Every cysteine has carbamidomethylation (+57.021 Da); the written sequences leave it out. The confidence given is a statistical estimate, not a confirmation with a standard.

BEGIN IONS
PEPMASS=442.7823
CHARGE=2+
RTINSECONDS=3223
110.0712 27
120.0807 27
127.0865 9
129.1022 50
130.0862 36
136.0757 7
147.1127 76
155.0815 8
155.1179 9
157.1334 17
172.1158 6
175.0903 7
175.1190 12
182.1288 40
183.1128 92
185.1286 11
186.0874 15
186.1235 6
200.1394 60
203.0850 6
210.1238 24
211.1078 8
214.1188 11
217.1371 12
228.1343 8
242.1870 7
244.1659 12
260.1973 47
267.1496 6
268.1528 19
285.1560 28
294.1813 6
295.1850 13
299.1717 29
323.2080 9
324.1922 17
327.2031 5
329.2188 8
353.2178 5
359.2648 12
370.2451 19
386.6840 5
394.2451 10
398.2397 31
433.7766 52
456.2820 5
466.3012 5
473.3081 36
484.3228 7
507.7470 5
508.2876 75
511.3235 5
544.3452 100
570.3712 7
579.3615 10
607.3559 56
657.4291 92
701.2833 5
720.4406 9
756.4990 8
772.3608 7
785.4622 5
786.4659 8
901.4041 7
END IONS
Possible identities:
#1 QVLANVLK (prob. 99%)
Modifications: none
Chemical formula: C40H73N11O11
Calculated mass: 883.5491 Da
Precursor mass error: +1.1 ppm
Explained intensity: 70%
From protein: Arginine--tRNA ligase (argS, A0A857DLB7)
Neutral mass: 883.550 Da
Order not shown by the fragments: none
Peaks accounted for: 129.10 [y1-H2O]; 130.09 [y1-NH3]; 147.11 [y1]; 157.13 [int. LA-CO]; 185.13 [int. LA]; 186.09 [int. AN]; 186.12 [int. NV-CO]; 200.14 [a2]; 210.12 [b2-H2O]; 211.11 [b2-NH3]; 214.12 [int. NV]; 228.13 [b2]; 242.19 [y2-H2O]; 260.20 [y2]; 285.16 [int. ANV]; 299.17 [int. LAN]; 323.21 [b3-H2O]; 324.19 [b3-NH3]; 327.20 [int. NVL]; 329.22 [y6++]; 359.26 [y3]; 394.25 [b4-H2O]; 398.24 [int. VLAN]; 433.78 [parent-H2O++]; 456.28 [y4-NH3]; 473.31 [y4]; 508.29 [b5-H2O]; 544.35 [y5]; 607.36 [b6-H2O]; 657.43 [y6]; 720.44 [b7-H2O]; 756.50 [y7]

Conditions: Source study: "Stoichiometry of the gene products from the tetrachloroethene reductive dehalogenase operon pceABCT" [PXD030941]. Source organism: Dehalobacter restrictus. The proteins had been digested by trypsin. The measurements used Orbitrap Exploris 480 as the mass spectrometer and HCD for fragmentation.